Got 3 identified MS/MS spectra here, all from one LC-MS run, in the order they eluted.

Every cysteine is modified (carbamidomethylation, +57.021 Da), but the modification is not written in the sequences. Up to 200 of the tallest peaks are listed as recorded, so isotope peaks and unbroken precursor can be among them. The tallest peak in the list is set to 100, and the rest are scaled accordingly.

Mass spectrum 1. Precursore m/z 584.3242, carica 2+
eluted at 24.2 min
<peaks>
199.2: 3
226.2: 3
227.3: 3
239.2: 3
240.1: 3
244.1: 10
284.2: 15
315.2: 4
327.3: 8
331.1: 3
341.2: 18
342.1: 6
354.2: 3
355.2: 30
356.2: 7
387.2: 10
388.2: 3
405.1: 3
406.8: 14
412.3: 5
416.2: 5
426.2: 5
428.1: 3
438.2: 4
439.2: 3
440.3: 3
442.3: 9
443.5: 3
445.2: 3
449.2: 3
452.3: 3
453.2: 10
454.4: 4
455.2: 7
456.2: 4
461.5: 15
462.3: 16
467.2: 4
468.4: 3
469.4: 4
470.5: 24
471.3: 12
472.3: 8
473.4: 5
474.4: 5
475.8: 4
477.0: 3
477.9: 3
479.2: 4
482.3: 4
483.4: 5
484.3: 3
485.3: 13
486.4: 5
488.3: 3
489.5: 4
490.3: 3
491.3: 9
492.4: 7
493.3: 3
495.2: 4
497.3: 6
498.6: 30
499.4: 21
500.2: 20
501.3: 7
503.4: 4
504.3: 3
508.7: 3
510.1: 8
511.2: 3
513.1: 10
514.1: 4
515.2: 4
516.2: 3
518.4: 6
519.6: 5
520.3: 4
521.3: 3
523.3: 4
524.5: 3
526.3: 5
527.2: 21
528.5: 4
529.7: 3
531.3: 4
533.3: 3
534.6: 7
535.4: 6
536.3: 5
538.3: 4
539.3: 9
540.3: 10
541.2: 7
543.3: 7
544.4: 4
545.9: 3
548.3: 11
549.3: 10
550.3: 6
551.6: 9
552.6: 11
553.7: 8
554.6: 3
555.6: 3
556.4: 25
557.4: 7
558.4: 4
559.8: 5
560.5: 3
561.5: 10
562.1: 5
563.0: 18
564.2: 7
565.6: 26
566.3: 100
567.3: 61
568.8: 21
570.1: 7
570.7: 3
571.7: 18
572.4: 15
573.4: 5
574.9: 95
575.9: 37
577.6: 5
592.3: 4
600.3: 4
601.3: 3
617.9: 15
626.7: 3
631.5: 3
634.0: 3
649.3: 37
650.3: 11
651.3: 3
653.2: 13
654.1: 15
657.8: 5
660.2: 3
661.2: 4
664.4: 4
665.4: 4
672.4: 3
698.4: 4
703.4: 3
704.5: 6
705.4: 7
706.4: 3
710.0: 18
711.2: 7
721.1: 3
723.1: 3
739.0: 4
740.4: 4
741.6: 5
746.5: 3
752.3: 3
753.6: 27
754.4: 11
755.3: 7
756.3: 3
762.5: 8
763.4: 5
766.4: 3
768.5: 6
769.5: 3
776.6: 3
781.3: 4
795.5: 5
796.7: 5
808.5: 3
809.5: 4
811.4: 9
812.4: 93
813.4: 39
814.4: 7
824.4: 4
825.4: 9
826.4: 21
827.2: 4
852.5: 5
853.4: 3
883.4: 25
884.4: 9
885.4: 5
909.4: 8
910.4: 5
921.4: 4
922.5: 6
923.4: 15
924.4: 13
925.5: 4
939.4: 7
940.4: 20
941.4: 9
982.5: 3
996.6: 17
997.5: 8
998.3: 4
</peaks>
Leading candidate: IIQFDHAPPK with an M+2 precursor
Assignment confidence: 85%
Fragment annotation: 244.1 is y2 | 341.2 is y3 | 355.2 is b3 | 356.2 is b3 isotope | 412.3 is y4 | 485.3 is b4-17 | 486.4 is b4-17 isotope | 811.4 is y7 | 825.4 is b7

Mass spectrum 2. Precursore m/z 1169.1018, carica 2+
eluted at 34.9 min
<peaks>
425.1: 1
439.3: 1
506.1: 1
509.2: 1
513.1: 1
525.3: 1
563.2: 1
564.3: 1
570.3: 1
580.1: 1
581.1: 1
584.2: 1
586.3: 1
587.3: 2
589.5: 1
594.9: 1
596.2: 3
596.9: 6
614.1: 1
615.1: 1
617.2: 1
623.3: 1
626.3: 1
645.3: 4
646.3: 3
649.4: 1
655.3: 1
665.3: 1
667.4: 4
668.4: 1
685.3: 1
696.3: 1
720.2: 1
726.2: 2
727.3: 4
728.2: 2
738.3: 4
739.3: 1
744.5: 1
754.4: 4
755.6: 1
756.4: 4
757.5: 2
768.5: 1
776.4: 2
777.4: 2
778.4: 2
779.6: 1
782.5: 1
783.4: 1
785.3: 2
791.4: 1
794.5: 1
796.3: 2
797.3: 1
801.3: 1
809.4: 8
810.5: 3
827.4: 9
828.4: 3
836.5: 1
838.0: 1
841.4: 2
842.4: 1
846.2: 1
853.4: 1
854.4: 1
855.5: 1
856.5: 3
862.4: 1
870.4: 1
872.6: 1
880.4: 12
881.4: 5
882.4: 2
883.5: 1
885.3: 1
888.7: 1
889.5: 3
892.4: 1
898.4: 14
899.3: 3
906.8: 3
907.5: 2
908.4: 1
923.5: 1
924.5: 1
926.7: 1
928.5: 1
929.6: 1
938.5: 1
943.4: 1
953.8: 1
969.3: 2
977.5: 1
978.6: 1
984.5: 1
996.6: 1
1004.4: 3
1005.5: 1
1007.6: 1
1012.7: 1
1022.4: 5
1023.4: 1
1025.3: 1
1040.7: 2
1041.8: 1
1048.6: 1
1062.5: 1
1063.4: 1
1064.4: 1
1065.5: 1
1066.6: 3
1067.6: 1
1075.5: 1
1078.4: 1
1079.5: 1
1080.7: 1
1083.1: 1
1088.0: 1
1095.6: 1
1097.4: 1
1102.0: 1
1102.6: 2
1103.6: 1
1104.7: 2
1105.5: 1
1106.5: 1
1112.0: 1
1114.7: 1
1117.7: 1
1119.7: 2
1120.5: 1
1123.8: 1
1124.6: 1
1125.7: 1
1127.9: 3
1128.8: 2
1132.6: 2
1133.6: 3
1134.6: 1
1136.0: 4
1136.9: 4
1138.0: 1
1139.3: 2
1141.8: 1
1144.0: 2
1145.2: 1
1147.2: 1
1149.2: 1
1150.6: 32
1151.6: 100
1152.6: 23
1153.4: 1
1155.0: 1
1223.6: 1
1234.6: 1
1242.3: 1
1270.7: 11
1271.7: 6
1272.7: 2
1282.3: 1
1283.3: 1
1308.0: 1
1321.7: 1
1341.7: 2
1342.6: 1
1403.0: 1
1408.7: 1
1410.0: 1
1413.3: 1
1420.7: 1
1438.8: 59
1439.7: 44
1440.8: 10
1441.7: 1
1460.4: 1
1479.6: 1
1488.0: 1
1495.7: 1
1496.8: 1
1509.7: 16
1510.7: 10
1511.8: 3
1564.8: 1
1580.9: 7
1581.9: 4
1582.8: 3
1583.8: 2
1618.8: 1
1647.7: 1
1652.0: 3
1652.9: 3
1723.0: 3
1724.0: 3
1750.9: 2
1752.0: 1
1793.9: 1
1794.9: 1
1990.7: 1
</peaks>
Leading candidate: TAGELAAAAAAPAPASSSSPAPAATAR with an M+1 precursor
Assignment confidence: 90%
Fragment annotation: 596.2 is b7-18 | 667.4 is b8-18 | 668.4 is b8-18 isotope | 738.3 is b9-18 | 739.3 is b9-18 isotope | 754.4 is y8 | 755.6 is y8 isotope | 756.4 is b9 | 757.5 is b9 isotope | 809.4 is b10-18 | 810.5 is b10-18 isotope | 827.4 is b10 | 828.4 is b10 isotope | 841.4 is y9 | 842.4 is y9 isotope | 880.4 is b11-18 | 898.4 is b11 | 899.3 is b11 isotope | 1066.6 is b13 | 1067.6 is b13 isotope | 1270.7 is y14 | 1271.7 is y14 isotope | 1438.8 is y16 | 1439.7 is y16 isotope | 1509.7 is y17 | 1510.7 is y17 isotope | 1580.9 is y18 | 1581.9 is y18 isotope | 1582.8 is b19 | 1583.8 is b19 isotope | 1750.9 is b21 | 1752.0 is b21 isotope

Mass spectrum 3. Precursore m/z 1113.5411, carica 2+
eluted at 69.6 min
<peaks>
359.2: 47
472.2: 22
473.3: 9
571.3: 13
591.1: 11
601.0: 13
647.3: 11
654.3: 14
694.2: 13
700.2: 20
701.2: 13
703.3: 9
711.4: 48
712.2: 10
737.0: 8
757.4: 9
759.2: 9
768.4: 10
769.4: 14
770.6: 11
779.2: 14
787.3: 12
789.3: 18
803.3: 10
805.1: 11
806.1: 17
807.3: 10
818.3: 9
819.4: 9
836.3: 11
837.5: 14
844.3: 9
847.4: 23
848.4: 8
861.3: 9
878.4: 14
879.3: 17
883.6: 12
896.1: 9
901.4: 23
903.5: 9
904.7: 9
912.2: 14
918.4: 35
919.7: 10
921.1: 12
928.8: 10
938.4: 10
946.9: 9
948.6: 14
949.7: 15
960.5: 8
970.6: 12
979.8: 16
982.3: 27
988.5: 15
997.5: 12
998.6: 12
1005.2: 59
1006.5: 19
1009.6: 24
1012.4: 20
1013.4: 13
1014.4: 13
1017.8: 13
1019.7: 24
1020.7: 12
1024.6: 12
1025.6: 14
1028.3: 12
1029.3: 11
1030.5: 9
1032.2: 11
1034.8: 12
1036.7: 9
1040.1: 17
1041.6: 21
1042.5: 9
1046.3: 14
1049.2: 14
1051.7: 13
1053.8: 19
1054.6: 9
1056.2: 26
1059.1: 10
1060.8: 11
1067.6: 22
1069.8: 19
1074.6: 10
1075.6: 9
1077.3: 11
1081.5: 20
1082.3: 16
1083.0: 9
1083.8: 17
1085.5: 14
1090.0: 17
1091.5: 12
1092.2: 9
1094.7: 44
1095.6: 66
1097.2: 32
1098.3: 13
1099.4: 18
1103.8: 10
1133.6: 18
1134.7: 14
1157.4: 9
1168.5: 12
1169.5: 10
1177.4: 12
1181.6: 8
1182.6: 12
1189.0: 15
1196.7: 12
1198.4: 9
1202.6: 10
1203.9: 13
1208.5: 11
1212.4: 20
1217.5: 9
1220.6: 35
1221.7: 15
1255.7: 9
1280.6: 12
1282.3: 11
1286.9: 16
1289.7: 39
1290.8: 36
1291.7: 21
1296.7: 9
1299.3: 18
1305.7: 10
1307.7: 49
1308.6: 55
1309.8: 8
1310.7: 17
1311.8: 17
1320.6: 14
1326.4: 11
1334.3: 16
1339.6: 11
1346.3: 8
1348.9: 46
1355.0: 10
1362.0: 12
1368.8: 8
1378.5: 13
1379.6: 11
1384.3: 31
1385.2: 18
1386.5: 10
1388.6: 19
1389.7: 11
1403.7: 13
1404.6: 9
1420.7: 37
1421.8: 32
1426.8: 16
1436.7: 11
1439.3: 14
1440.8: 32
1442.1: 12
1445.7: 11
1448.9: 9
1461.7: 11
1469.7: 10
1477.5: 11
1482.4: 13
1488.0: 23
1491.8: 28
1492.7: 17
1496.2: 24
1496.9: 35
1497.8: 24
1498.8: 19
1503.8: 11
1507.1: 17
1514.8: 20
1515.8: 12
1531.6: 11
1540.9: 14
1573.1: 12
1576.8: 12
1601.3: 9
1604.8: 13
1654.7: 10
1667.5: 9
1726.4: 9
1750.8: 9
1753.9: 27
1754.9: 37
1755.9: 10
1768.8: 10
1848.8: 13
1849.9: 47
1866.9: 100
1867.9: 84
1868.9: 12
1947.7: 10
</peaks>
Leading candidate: DGEDGFLALSSNATFEVIPSR with an M+1 precursor
Assignment confidence: 99%
Fragment annotation: 359.2 is y3 | 472.2 is y4 | 473.3 is y4 isotope | 571.3 is y5 | 711.4 is y13(2+) | 787.3 is b8-18 | 847.4 is y7 | 848.4 is y7 isotope | 918.4 is b9 | 948.6 is y8 | 1133.6 is y10 | 1134.7 is y10 isotope | 1202.6 is y11-18 | 1220.6 is y11 | 1221.7 is y11 isotope | 1307.7 is y12 | 1420.7 is y13 | 1421.8 is y13 isotope | 1491.8 is y14 | 1492.7 is y14 isotope | 1604.8 is y15 | 1654.7 is b16 | 1753.9 is b17 | 1848.8 is b18-18 | 1849.9 is b18-17 | 1866.9 is b18 | 1867.9 is b18 isotope

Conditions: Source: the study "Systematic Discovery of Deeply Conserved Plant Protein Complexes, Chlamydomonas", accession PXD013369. Organism(s): Chlamydomonas reinhardtii. Sample conditions: run type: fraction series; material: whole cells; fraction: 50. The protein sample was treated with trypsin for digestion. Fragmentation = CID. Low-resolution MS/MS; allow 0.5 m/z on fragment masses.